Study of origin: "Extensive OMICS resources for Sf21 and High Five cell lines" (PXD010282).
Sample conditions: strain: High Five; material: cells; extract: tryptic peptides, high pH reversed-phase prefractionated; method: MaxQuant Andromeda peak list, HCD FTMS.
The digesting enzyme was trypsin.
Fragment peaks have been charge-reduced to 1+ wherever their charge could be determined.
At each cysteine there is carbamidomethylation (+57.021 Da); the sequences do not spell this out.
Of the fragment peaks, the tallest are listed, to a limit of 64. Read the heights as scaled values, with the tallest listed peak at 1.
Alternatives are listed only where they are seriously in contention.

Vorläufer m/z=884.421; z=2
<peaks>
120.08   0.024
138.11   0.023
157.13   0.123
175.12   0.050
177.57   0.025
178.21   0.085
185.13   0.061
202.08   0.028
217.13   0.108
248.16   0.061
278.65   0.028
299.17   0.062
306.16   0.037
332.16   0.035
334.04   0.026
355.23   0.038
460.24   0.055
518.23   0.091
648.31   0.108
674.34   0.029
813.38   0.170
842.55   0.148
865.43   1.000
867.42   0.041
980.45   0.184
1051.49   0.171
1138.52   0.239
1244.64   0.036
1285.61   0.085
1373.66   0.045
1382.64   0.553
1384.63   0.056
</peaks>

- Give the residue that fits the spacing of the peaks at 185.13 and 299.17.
  With a residue mass of 114.04, asparagine (N) matches the gap of 114.04.

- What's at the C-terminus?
  Arginine (R).

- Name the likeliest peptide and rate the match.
  AINSPFSADPFSVEMR, 0.99

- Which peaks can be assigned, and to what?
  {"120.08": "imm. F", "157.13": "a2", "175.12": "y1", "185.13": "b2", "202.08": "int(NS)", "299.17": "b3", "306.16": "y2", "332.16": "int(SPF)", "518.23": "int(PFSAD)", "865.43": "y7", "980.45": "y8", "1051.49": "y9", "1138.52": "y10", "1382.64": "y12"}

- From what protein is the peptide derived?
  Serine hydrolase-like protein (LOC113504604, A0A7E5WRL1, Trichoplusia ni), residues 271 to 286 (not unique: other genes encoding it, 1).

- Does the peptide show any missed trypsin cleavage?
  No missed sites.